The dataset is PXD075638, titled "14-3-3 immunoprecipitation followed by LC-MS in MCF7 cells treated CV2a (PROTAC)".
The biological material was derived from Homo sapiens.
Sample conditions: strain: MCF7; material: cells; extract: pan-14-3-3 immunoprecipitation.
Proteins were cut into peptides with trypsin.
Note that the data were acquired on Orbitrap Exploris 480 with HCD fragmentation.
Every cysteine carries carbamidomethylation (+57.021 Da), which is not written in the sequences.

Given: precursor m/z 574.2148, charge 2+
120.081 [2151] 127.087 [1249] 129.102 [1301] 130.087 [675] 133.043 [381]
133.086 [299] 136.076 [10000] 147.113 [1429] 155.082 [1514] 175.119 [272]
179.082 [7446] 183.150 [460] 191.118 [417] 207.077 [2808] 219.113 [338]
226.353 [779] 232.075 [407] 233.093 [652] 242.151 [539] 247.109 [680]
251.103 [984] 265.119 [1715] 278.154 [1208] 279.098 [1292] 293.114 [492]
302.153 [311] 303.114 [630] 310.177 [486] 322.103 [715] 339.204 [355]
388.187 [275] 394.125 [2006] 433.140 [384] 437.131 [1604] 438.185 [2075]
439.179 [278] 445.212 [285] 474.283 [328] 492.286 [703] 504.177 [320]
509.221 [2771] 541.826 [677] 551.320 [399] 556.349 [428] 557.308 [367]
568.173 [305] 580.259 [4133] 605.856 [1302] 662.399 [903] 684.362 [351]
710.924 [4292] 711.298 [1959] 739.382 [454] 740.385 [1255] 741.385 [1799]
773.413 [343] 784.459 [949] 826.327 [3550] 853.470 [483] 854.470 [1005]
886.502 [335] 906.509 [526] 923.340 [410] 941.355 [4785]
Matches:
1. (carb)-YDDMAACMK | moderate, 80%
Neutral mass: 1146.415 Da
Explained peaks: 136.076 [Imm-Y] | 179.082 [a1] | 941.355 [y8] | 580.259 [y5] | 826.327 [y7] | 207.077 [b1] | 509.221 [y4] | 438.185 [y3] | 711.298 [y6] | 437.131 [b3] | 147.113 [y1] | 129.102 [y1-H2O] | 278.154 [y2] | 322.103 [b2] | 130.087 [y1-NH3] | 303.114 [int AAC] | 923.340 [y8-H2O] | 232.075 [int AC] | 433.140 [int DDMA] | 133.043 [Imm-C(cam)] | 568.173 [b4]